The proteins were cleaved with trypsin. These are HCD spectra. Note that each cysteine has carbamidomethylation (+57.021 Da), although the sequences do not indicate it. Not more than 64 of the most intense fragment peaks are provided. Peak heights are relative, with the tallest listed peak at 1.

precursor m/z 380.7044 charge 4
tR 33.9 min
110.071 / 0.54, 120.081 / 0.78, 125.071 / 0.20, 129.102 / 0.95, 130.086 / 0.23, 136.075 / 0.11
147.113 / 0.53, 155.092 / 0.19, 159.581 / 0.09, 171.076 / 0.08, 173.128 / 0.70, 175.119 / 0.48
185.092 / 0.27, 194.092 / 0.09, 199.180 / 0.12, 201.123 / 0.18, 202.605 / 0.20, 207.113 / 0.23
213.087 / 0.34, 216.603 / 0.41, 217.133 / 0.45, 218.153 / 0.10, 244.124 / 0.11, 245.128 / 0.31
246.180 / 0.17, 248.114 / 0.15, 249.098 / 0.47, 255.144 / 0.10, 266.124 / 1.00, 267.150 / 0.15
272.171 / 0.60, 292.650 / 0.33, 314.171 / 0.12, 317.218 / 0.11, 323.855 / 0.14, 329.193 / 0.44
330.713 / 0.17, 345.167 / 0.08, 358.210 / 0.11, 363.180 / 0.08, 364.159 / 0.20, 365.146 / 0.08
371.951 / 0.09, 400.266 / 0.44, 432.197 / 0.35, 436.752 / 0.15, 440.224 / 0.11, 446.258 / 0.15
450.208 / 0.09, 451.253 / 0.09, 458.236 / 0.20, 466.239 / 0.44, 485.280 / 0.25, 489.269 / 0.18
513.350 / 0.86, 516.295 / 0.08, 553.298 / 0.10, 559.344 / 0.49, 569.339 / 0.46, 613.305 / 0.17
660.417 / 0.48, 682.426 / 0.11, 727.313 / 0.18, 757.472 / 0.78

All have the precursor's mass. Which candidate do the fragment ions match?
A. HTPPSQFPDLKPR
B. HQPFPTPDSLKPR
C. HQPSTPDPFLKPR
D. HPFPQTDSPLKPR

Candidate C, HQPSTPDPFLKPR. The matched b and y ions number 5 for A, 7 for B, 13 for C and 4 for D.

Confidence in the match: very strong
Peak identities:
* 110.071 = immonium H
* 120.081 = immonium F
* 175.119 = y1
* 185.092 = int(PS)
* 213.087 = int(PD)
* 216.603 = b4-H2O++
* 217.133 = int(PF-CO)
* 245.128 = int(PF)
* 248.114 = b2-H2O
* 249.098 = b2-NH3
* 255.144 = y2-NH3
* 266.124 = b2
* 272.171 = y2
* 323.855 = y8+++
* 330.713 = y5++
* 345.167 = b3-H2O
* 358.210 = int(PFL)
* 363.180 = b3
* 400.266 = y3
* 432.197 = b4-H2O
* 436.752 = y7++
* 450.208 = b4
* 485.280 = y8++
* 513.350 = y4
* 660.417 = y5
* 757.472 = y6